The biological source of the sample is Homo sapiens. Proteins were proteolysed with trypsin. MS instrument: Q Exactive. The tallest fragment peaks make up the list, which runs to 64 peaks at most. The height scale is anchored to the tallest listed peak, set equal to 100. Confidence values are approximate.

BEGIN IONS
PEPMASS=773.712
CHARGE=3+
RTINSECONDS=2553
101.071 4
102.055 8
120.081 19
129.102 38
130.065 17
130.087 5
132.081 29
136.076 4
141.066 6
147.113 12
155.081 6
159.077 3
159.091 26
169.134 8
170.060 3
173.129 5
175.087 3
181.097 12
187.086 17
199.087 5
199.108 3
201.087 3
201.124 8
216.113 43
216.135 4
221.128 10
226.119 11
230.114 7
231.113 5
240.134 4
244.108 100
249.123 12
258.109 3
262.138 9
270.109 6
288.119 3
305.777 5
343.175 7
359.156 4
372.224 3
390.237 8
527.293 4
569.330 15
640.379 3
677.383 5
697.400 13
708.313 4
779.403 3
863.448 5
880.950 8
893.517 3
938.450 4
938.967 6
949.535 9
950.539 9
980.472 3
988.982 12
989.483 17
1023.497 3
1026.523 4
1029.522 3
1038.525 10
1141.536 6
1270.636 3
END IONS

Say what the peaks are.
120.08 imm F, 129.10 y1-H2O+, 130.09 y1-NH3+, 136.08 imm Y, 147.11 y1+, 159.09 imm W, 173.13 internal VT-CO, 201.12 internal VT, 216.11 a2+, 244.11 b2+, 262.14 y2+, 343.18 b3+, 372.22 y3-H2O+, 390.24 y3+, 677.38 y6+, 863.45 y7+, 880.95 y15++, 938.45 y16++, 980.47 y17-NH3++, 988.98 y17++, 989.48 y17++ isotope, 1026.52 y8+, 1029.52 b18++, 1038.53 y18++, 1141.54 y9+

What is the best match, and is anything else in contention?
1. GWVTDGFSSLKDYWSTVKDK: firm, 99%

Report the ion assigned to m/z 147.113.
At m/z 147.113: y1+, corresponding to the last residue (K), charge 1+.

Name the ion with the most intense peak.
The peak at m/z 244.108 comes from b2+, that is, the first 2 residues (GW), charge 1+.

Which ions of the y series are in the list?
y1, y2, y3, y6, y7, y8, y9, y15, y16, y17 and y18.